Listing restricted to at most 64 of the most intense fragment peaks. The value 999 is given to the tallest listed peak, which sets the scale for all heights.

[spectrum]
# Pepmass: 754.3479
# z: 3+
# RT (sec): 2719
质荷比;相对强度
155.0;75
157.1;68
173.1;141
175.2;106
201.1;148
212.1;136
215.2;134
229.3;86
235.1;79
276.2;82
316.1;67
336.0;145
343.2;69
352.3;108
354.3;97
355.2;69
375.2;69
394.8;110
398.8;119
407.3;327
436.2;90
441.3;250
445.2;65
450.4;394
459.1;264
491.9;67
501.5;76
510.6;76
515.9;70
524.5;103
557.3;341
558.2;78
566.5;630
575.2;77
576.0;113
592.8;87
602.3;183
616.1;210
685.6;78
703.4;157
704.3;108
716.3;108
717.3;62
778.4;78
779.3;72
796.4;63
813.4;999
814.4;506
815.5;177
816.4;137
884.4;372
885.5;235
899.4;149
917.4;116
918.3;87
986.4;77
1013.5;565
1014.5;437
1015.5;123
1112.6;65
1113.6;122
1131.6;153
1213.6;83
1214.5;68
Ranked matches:
* ESHPHDITMTVEAPNYYTR: 99%
Elemental formula: C98H145N27O33S
Monoisotopic mass: 2260.0219 Da
Explained intensity: 59%
Bond coverage: 12 of 18
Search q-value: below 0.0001
Species: Mycolicibacterium smegmatis
Observed mass: 2260.022 Da
Annotation: y(1) 175.2, y(2) 276.2, y(4) 602.3, y(5) 716.3, y(6) 813.4, y(6)^2 407.3, y(7) 884.4, y(8) 1013.5, y(9) 1112.6, y(10) 1213.6, b(3) 354.3, b(6) 703.4, b(6)^2 352.3, b(8) 917.4, b(8)^2 459.1, b(10)^2 575.2, y(1)-H2O 157.1, y(6)-NH3 796.4, b(8)-H2O 899.4, b(10)-H2O^2 566.5, b(11)-H2O^2 616.1, y(5) iso1 717.3, y(6) iso1 814.4, y(7) iso1 885.5, b(8) iso1 918.3, y(8) iso1 1014.5, y(10) iso1 1214.5

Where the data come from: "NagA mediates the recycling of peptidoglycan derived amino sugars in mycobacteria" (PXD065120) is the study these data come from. Material from Mycolicibacterium smegmatis was analysed. Recorded for this sample: material: whole cells; medium: Middlebrook 7H9; time: mid-exponential phase (OD600 0.8); genotype: wild type. Digestion enzyme: trypsin. Instrument = Orbitrap Fusion. Fragment masses are of low resolution, good to about 0.5 m/z.